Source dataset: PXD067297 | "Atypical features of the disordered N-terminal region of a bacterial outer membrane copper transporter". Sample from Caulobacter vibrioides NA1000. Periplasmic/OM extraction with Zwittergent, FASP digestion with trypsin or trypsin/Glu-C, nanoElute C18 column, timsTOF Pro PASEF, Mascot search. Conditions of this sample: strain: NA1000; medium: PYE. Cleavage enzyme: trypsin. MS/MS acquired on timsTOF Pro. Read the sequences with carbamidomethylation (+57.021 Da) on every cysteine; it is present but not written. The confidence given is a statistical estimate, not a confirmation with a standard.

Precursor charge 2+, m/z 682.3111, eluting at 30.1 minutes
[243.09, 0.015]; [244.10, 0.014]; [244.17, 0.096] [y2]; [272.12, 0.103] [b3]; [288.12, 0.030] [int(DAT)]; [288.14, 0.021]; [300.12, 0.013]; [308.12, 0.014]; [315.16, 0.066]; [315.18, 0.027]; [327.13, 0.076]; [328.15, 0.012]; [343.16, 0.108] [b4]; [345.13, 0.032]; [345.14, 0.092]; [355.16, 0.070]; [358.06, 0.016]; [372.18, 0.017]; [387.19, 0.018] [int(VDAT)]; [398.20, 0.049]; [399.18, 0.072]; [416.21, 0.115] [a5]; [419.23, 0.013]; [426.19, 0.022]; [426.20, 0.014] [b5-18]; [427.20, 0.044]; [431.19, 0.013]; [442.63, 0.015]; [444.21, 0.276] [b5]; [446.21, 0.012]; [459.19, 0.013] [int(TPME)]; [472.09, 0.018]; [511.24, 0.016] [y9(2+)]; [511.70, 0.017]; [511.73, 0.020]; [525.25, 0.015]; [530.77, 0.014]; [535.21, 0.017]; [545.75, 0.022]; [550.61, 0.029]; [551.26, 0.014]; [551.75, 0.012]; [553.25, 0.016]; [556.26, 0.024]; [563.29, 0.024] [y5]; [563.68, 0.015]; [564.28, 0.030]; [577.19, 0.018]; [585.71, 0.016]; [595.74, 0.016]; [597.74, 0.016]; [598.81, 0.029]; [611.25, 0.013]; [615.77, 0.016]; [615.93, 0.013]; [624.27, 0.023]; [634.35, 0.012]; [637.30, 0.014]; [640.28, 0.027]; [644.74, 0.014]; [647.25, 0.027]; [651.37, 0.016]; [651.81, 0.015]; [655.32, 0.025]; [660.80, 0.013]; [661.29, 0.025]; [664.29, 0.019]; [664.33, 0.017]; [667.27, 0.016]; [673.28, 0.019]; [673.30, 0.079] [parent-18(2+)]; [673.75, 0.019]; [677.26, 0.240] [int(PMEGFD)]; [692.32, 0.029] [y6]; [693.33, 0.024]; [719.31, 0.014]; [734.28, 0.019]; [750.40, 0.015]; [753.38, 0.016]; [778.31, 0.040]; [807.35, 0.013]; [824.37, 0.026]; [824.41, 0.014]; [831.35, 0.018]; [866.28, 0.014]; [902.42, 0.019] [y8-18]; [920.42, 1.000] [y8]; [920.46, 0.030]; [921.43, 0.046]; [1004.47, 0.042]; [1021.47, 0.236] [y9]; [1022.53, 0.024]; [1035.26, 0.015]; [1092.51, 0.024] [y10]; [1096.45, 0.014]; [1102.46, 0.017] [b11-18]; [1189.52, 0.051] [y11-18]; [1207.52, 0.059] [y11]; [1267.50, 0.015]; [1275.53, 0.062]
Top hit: GVDATPMEGFDPK
Confidence: fairly confident
Modifications: none; Protein match: NAD(P)H:FMN oxidoreductase family protein (CCNA_01516, A0A0H3C7J6); Protein positions: 149-161; Precursor neutral mass: 1362.608 Da; Termini: one end was not made by the enzyme; Order not shown by the fragments: G1-V2, P6-M7, G9-D11, P12-K13